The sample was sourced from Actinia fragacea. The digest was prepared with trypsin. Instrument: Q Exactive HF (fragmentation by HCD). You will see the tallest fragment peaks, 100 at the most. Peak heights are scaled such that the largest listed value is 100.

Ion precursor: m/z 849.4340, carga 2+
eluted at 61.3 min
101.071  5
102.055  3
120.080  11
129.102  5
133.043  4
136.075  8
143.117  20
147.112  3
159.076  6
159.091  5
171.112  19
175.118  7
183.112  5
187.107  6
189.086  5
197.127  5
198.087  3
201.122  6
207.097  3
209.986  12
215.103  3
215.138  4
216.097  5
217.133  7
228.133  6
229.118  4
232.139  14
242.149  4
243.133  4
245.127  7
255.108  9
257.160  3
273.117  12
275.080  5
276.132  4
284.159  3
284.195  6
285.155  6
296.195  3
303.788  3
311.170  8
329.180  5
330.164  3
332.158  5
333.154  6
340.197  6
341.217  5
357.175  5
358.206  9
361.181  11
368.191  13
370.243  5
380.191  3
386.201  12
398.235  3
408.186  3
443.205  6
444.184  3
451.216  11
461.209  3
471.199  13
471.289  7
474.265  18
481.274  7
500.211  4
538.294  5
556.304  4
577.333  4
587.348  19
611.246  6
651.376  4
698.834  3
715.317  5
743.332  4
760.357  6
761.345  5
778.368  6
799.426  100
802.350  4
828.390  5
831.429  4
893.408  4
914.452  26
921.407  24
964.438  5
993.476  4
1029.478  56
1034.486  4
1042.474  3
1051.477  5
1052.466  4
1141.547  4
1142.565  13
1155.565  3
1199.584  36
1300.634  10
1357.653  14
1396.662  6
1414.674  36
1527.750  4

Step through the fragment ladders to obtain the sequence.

The precursor at m/z 849.4340 with charge 2+ has a neutral mass of 1696.853 Da.

Start at 19.018 (water plus a proton) and follow the y series from the C-terminus:
y1 175.118: +156.100 = R
y2 232.139: +57.021 = G
y3 361.181: +129.042 = E
y4 474.265: +113.084 = L/I
y5 587.348: +113.083 = L/I
y7 799.426: +212.078 = a gap (could be D + P, in either order)
y8 914.452: +115.026 = D
y9 1029.478: +115.026 = D
y10 1142.565: +113.087 = L/I
y11 1199.584: +57.019 = G
y12 1300.634: +101.050 = T
y13 1357.653: +57.019 = G
y14 1414.674: +57.021 = G
y15 1527.750: +113.076 = L/I
Final y -> MH+: 170.11 = a gap (could be A + V, or G + L/I, in either order)

b series from the N-terminal end, starting value H+ (1.007):
b2 171.112: +170.105 = a gap (could be A + V, or G + L/I, in either order)
b3 284.195: +113.083 = L/I
b4 341.217: +57.022 = G
b5 398.235: +57.018 = G
b7 556.304: +158.069 = a gap (could be A + S, or G + T, in either order)

These singly charged ions give only part of the sequence: [170.105 Da]LGGTGLDD[212.078 Da]LLEGR. L stands for leucine or isoleucine, which have the same mass.

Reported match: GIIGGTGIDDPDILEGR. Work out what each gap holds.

GI weighs 170.106, for the gap of 170.105.
PD weighs 212.080, for the gap of 212.078.
Its calculated mass is 1696.863 Da, and the precursor gives 1696.853.

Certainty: 0.99
Fragment ions: 102.055 -> imm(E) | 143.117 -> a2+ | 159.076 -> internal GT | 171.112 -> b2+ | 175.118 -> y1+ | 198.087 -> internal GGT-H2O | 201.122 -> internal ID-CO | 215.138 -> internal LE-CO | 216.097 -> internal GGT | 228.133 -> internal IGG | 229.118 -> internal ID | 232.139 -> y2+ | 243.133 -> internal LE | 273.117 -> internal GGTG | 284.195 -> b3+ | 329.180 -> internal IGGT | 341.217 -> b4+ | 361.181 -> y3+ | 370.243 -> a5+ | 398.235 -> b5+ | 474.265 -> y4+ | 481.274 -> b6-H2O+ | 538.294 -> b7-H2O+ | 556.304 -> b7+ | 587.348 -> y5+ | 651.376 -> b8-H2O+ | 698.834 -> y14-H2O++ | 799.426 -> y7+ | 914.452 -> y8+ | 1029.478 -> y9+ | 1142.565 -> y10+ | 1199.584 -> y11+ | 1300.634 -> y12+ | 1357.653 -> y13+ | 1396.662 -> y14-H2O+ | 1414.674 -> y14+ | 1527.750 -> y15+